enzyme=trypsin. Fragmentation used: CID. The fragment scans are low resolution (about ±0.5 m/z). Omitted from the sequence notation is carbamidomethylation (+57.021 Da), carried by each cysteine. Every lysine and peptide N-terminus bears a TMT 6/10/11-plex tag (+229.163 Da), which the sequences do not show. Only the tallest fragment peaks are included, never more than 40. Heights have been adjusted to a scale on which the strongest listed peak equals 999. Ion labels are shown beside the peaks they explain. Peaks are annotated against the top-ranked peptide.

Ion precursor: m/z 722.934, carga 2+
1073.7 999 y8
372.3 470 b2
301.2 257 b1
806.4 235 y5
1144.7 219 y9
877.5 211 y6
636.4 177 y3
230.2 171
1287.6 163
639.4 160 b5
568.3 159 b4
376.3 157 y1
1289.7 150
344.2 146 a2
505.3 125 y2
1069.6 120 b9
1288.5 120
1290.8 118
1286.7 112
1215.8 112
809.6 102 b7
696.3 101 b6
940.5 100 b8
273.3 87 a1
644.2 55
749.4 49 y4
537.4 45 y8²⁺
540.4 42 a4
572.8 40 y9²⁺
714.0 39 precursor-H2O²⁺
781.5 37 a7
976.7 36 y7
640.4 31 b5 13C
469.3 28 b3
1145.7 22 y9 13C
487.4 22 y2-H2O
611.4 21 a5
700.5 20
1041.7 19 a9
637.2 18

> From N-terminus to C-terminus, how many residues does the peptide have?
Its length is 10 residues.

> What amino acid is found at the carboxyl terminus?
Lysine [K].

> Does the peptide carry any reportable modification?
No, nothing to report.

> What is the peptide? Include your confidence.
1. AAPVAGLMEK: confident, 99%

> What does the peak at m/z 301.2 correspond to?
m/z 301.2 is identified as b1, representing the first residue (A), charge 1+.